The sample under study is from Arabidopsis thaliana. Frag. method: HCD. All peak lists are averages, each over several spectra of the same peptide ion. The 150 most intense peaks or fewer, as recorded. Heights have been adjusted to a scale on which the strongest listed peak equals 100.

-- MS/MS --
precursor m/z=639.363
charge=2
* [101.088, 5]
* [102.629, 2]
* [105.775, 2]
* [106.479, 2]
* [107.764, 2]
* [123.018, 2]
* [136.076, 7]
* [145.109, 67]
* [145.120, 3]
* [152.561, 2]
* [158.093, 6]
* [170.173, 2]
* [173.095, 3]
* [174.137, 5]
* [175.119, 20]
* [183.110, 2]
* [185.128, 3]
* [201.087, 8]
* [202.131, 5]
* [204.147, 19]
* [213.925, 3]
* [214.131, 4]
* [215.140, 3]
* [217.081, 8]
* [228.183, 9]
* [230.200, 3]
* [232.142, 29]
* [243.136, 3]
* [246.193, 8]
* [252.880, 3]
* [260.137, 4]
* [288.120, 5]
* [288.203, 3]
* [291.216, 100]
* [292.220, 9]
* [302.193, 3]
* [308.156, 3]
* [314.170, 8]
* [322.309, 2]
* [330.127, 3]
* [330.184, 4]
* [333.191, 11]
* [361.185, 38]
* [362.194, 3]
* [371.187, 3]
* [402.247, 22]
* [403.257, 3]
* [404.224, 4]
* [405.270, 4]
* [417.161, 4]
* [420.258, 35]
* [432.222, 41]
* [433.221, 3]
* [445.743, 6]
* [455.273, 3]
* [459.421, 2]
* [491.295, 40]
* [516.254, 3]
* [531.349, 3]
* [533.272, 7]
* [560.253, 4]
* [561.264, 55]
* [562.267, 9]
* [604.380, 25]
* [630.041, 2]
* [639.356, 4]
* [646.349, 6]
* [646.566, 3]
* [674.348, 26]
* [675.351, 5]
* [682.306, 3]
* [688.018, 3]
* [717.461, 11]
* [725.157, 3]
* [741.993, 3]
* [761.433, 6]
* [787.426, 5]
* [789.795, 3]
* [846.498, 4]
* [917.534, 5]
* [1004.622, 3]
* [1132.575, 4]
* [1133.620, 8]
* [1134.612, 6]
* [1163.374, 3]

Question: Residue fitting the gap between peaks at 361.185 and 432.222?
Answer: Difference 71.037, in line with alanine (A) (residue mass 71.037).

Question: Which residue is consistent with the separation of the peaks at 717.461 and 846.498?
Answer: The two peaks differ by 129.037; this matches glutamate (E), residue mass 129.043.

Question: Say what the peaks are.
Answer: 145.109 whole tag, 173.095 internal-EA-CO, 185.128 internal-LA, 201.087 internal-EA, 204.147 a(1), 215.140 internal-EL-CO, 232.142 b(1), 243.136 internal-EL, 291.216 y(1), 292.220 y(1) isotope, 314.170 internal-AEL, 330.127 internal-EAE, 333.191 a(2), 361.185 b(2), 362.194 b(2) isotope, 402.247 y(2)-H2O, 403.257 y(2)-H2O isotope, 404.224 a(3), 420.258 y(2), 432.222 b(3), 433.221 b(3) isotope, 491.295 y(3), 533.272 a(4), 561.264 b(4), 562.267 b(4) isotope, 604.380 y(4), 639.356 prec++, 646.349 a(5), 674.348 b(5), 675.351 b(5) isotope, 717.461 y(5), 787.426 b(6), 846.498 y(6), 917.534 y(7)

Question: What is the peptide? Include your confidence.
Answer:
* (+144.10)-SEAELLAEK(+144.10), 0.99